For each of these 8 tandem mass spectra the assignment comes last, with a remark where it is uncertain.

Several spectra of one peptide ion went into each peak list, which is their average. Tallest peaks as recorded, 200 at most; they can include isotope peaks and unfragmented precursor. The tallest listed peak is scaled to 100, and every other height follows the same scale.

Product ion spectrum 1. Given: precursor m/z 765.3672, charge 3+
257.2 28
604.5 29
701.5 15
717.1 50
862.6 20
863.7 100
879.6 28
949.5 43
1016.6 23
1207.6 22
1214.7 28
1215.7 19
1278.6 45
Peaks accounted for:
879.6,y7
1016.6,y8 +H
949.5,b8
1207.6,b10 +EE
604.5,b10 2+
1278.6,b11 +A
717.1,b18 3+
257.2,y2-H2O
862.6,y7-NH3
863.7,b15-H2O 2+
Peptide candidates: {"RFM[+15.9949]PSQADEEAHQLSYLQK": "about even"}

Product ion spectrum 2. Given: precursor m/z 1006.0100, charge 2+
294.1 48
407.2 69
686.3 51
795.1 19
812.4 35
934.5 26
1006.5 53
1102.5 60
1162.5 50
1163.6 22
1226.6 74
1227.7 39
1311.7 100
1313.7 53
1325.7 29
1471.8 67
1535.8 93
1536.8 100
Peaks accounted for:
294.1,y2 +M[+15.9949]K
407.2,y3 +I
812.4,y6 +YEI
1226.6,y10
1325.7,y11 +V
1535.8,y13 +PL
686.3,b7
795.1,y14-H2O 2+
1227.7,y10 iso1
1536.8,y13 iso1
Peptide candidates: {"SGLM[+15.9949]APLVAEDVYEIIM[+15.9949]K": "highly likely"}
Formula: C89H147N19O29S2
Residues whose order the peaks leave open: S1-A5, P6-L7, A9-V12, Y13-I15, M17-K18

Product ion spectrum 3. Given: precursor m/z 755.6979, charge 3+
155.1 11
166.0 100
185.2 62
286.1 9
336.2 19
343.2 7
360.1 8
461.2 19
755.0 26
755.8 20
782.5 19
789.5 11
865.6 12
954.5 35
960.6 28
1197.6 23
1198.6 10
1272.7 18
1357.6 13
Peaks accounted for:
461.2,y4
782.5,y7 +ALH
954.5,y9 +AT
1197.6,y11 +GW
1357.6,y12 +C[+57.0215]
789.5,y14 2+ +GY
960.6,y18 2+
1198.6,y11 iso1
Peptide candidates: {"VM[+15.9949]VIGGDGYC[+57.0215]GWATALHLSNK": "highly likely"}
Formula: C99H153N27O30S2
Residues whose order the peaks leave open: V1-V3, I4-D7, G8-Y9, G11-W12, A13-T14, A15-H17, L18-K21

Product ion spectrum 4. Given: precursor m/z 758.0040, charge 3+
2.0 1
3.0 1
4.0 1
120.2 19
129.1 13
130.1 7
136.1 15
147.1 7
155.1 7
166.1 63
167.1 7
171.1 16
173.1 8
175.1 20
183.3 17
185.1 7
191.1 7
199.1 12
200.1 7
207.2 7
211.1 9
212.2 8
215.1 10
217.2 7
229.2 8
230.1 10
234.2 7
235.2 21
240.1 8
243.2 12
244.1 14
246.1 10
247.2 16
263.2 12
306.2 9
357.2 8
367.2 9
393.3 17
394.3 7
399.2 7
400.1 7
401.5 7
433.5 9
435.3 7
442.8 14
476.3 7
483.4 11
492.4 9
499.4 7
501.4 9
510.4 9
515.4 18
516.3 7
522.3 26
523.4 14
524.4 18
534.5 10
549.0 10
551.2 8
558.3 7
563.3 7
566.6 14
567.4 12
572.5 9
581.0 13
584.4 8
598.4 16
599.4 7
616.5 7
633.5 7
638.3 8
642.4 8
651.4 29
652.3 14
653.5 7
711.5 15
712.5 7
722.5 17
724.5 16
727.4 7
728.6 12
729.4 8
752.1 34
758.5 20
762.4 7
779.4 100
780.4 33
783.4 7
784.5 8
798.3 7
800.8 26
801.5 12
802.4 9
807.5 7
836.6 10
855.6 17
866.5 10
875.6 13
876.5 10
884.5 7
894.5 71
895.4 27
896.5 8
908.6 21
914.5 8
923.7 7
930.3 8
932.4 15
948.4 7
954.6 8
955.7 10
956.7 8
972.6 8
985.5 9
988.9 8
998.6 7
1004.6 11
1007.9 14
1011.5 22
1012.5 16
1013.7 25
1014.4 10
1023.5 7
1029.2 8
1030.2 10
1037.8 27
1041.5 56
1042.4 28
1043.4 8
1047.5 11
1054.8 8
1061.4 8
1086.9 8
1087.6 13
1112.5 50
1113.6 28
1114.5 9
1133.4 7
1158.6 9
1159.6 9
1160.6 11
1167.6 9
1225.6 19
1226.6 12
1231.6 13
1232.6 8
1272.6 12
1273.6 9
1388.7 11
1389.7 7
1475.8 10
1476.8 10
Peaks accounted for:
175.1,y1 +R
246.1,y2 +A
393.3,y3 +F
522.3,y4 +E
651.4,y5 +E
722.5,y6 +A
779.4,y7 +G
894.5,y8 +D
1041.5,y9 +F
1112.5,y10 +A
1225.6,y11 +L
1388.7,y12 +Y
855.6,y15 2+ +PHS
1013.7,y18 2+ +DNS
247.2,b2 +VM[+15.9949]
476.3,b4 +DN
563.3,b5 +S
399.2,b7 2+ +PH
884.5,b8 +S
442.8,b8 2+
1047.5,b9 +Y
524.4,b9 2+
1160.6,b10 +L
581.0,b10 2+
1231.6,b11 +A
616.5,b11 2+
762.4,y7-NH3
1023.5,y9-H2O
752.1,precursor-H2O 3+
120.2,imm(F)
136.1,imm(Y)
652.3,y5 iso1
780.4,y7 iso1
895.4,y8 iso1
1042.4,y9 iso1
1113.6,y10 iso1
1226.6,y11 iso1
1232.6,b11 iso1
1389.7,y12 iso1
Peptide candidates: {"VM[+15.9949]DNSPHSYLAFDGAEEFAR": "almost certain"}
Formula: C99H142N26O34S
Residues whose order the peaks leave open: V1-M2, D3-N4, P6-H7

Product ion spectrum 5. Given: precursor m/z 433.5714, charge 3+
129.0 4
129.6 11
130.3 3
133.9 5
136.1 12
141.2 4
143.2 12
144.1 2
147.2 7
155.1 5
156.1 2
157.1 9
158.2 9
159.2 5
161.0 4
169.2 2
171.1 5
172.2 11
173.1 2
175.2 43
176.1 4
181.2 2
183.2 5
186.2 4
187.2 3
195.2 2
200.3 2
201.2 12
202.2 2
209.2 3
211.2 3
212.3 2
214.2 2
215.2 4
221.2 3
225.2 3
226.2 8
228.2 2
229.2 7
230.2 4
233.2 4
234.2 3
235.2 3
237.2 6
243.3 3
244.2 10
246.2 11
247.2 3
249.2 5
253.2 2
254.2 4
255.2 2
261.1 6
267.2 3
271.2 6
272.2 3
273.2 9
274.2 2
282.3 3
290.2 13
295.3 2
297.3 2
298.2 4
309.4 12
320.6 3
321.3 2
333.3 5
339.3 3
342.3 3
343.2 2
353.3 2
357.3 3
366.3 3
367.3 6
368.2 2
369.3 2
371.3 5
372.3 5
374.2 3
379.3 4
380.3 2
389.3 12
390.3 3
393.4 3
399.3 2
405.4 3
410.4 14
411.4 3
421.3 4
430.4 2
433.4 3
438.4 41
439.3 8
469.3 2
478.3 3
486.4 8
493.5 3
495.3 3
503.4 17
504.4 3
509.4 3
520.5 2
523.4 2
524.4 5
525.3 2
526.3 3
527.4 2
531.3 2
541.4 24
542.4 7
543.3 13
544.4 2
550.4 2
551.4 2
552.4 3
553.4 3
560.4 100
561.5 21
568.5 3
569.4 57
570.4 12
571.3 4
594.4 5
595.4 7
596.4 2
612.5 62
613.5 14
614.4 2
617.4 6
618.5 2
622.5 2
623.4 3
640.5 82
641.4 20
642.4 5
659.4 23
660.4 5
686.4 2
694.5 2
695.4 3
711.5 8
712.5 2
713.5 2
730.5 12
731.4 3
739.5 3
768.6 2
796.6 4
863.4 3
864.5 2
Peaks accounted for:
175.2,y1 +R
290.2,y2 +D
389.3,y3 +V
503.4,y4 +N
560.4,y5 +G
659.4,y6 +V
730.5,y7 +A
367.3,b3 +RPI
438.4,b4 +A
569.4,b5 +M
640.5,b6 +A
739.5,b7 +V
796.6,b8 +G
157.1,y1-H2O
158.2,y1-NH3
273.2,y2-NH3
543.3,y5-NH3
226.2,a2
410.4,a4
541.4,a5
390.3,y3 iso1
439.3,b4 iso1
504.4,y4 iso1
544.4,y5-NH3 iso1
561.5,y5 iso1
570.4,b5 iso1
641.4,b6 iso1
660.4,y6 iso1
731.4,y7 iso1
Peptide candidates: {"RPIAMAVGNVDR": "almost certain"}
Formula: C54H95N19O16S
Residues whose order the peaks leave open: R1-I3

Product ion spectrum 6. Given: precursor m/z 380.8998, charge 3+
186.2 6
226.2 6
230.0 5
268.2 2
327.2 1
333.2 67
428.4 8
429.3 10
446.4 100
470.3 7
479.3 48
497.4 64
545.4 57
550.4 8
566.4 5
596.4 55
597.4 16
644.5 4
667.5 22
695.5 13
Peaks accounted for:
333.2,y3 +SAR
446.4,y4 +I
545.4,y5 +V
644.5,y6 +V
497.4,b5
596.4,b6 +V
695.5,b7 +V
428.4,y4-H2O
429.3,y4-NH3
479.3,b5-H2O
667.5,a7
597.4,b6 iso1
Peptide candidates: {"RVPGSVVISAR": "highly likely"}
Formula: C49H89N17O14
Residues whose order the peaks leave open: R1-S5, S9-R11

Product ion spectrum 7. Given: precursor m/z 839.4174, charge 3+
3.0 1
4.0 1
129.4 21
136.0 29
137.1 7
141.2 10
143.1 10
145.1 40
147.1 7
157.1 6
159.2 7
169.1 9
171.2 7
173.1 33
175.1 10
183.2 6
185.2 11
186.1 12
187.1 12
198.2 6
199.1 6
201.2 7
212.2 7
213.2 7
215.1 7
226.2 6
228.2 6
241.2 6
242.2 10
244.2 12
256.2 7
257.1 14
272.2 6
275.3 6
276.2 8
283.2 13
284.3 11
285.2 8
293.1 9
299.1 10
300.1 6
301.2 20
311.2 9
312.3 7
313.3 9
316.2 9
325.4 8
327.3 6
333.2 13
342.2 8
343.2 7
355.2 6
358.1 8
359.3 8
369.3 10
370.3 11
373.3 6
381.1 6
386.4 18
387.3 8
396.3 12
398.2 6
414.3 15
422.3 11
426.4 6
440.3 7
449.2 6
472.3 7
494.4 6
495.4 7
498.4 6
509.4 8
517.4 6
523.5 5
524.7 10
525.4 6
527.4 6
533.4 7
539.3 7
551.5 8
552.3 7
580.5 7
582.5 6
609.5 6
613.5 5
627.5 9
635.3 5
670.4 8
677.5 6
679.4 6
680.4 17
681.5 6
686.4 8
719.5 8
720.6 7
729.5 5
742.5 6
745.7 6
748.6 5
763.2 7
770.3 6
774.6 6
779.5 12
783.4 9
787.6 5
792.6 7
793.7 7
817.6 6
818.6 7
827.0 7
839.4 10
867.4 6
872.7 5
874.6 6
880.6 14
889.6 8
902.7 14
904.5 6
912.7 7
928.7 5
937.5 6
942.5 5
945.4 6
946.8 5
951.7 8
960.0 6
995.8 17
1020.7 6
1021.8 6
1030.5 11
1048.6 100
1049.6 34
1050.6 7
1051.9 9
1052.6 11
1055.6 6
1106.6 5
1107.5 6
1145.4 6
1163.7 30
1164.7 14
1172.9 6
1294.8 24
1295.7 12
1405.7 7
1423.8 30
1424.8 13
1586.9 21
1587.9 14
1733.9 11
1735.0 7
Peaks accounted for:
147.1,y1 +K
275.3,y2 +K
422.3,y3 +F
551.5,y4 +E
276.2,y4 2+
680.4,y5 +E
779.5,y6 +V
880.6,y7 +T
1048.6,y9 +PA
1163.7,y10 +D
1294.8,y11 +M
1423.8,y12 +E
1586.9,y13 +Y
1733.9,y14 +F
867.4,y14 2+
960.0,y16 2+ +NA
995.8,y17 2+ +A
1051.9,y18 2+ +L
173.1,b2 +TA
244.2,b3 +A
301.2,b4 +G
414.3,b5 +I
527.4,b6 +L
677.5,b13 2+
533.4,y4-H2O
1405.7,y12-H2O
226.2,b3-H2O
283.2,b4-H2O
396.3,b5-H2O
509.4,b6-H2O
580.5,b7-H2O
145.1,a2
783.4,b9 or b15 2+
681.5,y5 iso1
1049.6,y9 iso1
1164.7,y10 iso1
1295.7,y11 iso1
1424.8,y12 iso1
1587.9,y13 iso1
1735.0,y14 iso1
Peptide candidates: {"TAAGILANAFYEMDPATVEEFKK": "almost certain"}
Formula: C114H174N26O36S
Residues whose order the peaks leave open: T1-A2, N8-A9, P15-A16

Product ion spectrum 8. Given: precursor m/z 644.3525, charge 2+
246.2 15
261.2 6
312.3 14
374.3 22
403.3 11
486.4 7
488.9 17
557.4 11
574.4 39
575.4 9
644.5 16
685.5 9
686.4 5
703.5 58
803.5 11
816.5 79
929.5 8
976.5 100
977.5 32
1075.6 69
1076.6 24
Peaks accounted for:
374.3,y3 +NIK
574.4,y5 +AE
703.5,y6 +E
816.5,y7 +L
976.5,y8 +C[+57.0215]
488.9,y8 2+
1075.6,y9 +V
312.3,b3 +VLV
486.4,y4-NH3
557.4,y5-NH3
685.5,y6-H2O
575.4,y5 iso1
977.5,y8 iso1
1076.6,y9 iso1
Peptide candidates: {"VLVC[+57.0215]LEAENIK": "almost certain"}
Formula: C56H98N14O18S
Residues whose order the peaks leave open: V1-L2, A7-E8, N9-K11

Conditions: Biological source: Zea mays. Fragmentation type: HCD. Expect fragment mass errors of up to 0.5 m/z.